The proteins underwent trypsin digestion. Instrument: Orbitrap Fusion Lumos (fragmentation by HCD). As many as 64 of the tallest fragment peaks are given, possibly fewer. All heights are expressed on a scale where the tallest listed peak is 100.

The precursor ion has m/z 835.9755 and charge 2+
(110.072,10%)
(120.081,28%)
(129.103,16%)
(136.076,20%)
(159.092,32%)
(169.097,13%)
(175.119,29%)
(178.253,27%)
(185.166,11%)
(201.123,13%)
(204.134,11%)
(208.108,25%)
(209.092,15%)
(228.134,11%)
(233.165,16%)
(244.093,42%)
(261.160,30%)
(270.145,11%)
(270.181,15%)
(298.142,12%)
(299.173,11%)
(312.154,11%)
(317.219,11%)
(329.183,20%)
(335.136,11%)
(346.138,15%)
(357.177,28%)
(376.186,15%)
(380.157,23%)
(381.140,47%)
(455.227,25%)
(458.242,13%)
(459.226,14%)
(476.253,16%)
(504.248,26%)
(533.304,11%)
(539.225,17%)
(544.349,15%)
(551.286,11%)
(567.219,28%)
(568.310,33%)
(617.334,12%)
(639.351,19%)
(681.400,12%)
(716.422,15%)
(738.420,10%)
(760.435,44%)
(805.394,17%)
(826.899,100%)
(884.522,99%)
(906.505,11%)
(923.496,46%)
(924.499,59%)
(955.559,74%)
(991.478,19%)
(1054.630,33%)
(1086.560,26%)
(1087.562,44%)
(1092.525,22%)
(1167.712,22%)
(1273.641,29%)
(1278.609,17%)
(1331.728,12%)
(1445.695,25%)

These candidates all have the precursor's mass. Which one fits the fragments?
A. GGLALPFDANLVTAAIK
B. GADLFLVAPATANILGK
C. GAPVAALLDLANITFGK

B
Matched b and y ions: 2 for A, 12 for B and 1 for C.

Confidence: 99%
Identified fragments:
m/z 204.134: y2
m/z 317.219: y3
m/z 544.349: y5
m/z 716.422: y7
m/z 884.522: y9
m/z 955.559: y10
m/z 1054.630: y11
m/z 1167.712: y12
m/z 244.093: b3
m/z 357.177: b4
m/z 504.248: b5
m/z 617.334: b6
m/z 129.103: y1-H2O
m/z 329.183: a4
m/z 476.253: a5
m/z 270.145: int(PAT)
m/z 299.173: int(ANI)
m/z 376.186: int(DLF)
m/z 455.227: int(PATAN)
m/z 568.310: int(PATANI)
m/z 120.081: Imm-F